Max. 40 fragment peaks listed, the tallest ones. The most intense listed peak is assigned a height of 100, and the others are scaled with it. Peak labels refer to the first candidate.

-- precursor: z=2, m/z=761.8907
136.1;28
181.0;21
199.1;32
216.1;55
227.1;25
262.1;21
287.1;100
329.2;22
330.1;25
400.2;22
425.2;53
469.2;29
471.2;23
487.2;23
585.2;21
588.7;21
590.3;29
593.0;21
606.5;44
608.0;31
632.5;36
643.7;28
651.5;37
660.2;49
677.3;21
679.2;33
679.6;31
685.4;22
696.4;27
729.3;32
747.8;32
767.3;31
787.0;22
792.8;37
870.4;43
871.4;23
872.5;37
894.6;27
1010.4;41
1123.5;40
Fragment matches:
mz,ion
136.1,Y immonium
199.1,b2-NH3
216.1,b2
262.1,y2
287.1,b3
400.2,b4
425.2,y3
679.2,y6-NH3
685.4,b7
696.4,y6
767.3,y7
1010.4,y10
1123.5,y11
Possible peptides: {"SQALIDGAATAVYN[Deamidated]K": "98%"}
Modified residues: deamidation on N14; Theoretical neutral mass: 1521.7675 Da; Mass error: -0.4 ppm; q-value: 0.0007; Order taken from the database: S1-Q2, D6-G7, T10-V12, N14-K15

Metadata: In terms of species, the sample is from Trichodesmium erythraeum IMS101. Recorded for this sample: strain: IMS101. Protein digestion was performed with trypsin. MS used: Orbitrap Fusion. Fragment masses are of low resolution, good to about 0.5 m/z.